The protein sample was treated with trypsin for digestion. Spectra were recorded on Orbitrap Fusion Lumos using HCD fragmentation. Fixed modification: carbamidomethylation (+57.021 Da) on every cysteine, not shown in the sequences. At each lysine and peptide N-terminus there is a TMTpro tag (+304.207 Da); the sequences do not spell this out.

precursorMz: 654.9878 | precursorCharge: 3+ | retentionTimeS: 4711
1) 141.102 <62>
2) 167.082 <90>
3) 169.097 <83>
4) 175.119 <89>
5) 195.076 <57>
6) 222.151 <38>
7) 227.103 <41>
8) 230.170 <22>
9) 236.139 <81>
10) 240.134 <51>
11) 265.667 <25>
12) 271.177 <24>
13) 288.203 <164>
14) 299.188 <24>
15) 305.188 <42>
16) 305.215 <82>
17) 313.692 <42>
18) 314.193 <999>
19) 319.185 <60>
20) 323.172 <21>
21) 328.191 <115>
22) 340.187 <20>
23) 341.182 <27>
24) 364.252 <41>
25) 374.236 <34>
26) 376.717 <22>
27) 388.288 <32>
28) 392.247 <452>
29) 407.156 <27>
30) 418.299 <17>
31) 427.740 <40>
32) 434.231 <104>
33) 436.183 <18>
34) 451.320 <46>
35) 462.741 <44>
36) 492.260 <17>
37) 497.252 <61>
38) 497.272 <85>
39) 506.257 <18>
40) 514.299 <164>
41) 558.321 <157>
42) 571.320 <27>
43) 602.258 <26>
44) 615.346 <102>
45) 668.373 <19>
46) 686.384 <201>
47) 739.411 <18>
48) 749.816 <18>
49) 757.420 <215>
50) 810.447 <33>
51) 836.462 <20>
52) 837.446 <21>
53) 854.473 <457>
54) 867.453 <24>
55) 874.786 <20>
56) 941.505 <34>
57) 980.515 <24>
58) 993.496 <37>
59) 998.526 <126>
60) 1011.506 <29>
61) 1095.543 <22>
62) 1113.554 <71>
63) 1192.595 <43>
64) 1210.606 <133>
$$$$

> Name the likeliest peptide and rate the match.
SPS(ph)PPDGSPAATPEIR (prob. 0.98)

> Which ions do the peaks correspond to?
mz,ion
175.119,y1
288.203,y2
514.299,y4
615.346,y5
686.384,y6
757.420,y7
854.473,y8
427.740,y8++
941.505,y9
998.526,y10
1113.554,y11
1210.606,y12
392.247,b1
271.177,y2-NH3
497.272,y4-NH3
668.373,y6-H2O
739.411,y7-H2O
836.462,y8-H2O
837.446,y8-NH3
462.741,y9-NH3++
980.515,y10-H2O
1095.543,y11-H2O
1192.595,y12-H2O
558.321,b3-H3PO4
867.453,b6-H3PO4
1011.506,b8-H3PO4
364.252,a1
141.102,internal PA-CO
169.097,internal PA
227.103,internal PE
240.134,internal PAA
340.187,internal PEI
341.182,internal PAAT
305.215,cleaved tag

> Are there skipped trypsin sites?
Zero missed sites.

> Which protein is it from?
Myc box-dependent-interacting protein 1 (BIN1, O00499), residues 296 to 311.

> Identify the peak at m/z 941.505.
You are looking at y9 at m/z 941.505, which corresponds to the last 9 residues (SPAATPEIR), charge 1+.